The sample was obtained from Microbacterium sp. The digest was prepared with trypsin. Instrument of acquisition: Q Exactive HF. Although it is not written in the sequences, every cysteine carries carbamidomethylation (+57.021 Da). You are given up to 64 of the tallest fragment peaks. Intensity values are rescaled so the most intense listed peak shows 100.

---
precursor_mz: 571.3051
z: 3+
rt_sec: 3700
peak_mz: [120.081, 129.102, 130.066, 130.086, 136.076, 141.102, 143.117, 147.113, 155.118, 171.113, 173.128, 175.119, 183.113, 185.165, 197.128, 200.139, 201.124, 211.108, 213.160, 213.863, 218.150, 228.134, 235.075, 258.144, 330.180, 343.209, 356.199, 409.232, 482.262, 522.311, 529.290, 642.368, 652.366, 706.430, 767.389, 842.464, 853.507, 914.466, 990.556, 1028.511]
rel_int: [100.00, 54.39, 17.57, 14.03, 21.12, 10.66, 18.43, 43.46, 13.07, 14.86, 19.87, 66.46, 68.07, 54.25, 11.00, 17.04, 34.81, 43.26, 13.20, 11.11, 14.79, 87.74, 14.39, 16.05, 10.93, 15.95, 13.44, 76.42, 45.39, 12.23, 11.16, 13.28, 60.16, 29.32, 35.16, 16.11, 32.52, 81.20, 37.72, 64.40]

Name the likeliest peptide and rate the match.
#1 ISM[Oxidation]VFQHFALLPHR	90%

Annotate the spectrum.
y1 (175.119), y3 (409.232), y4 (522.311), y6 (706.430), y7 (853.507), y8 (990.556), b2 (201.124), b2-H2O (183.113), a2 (173.128), imm(F) (120.081)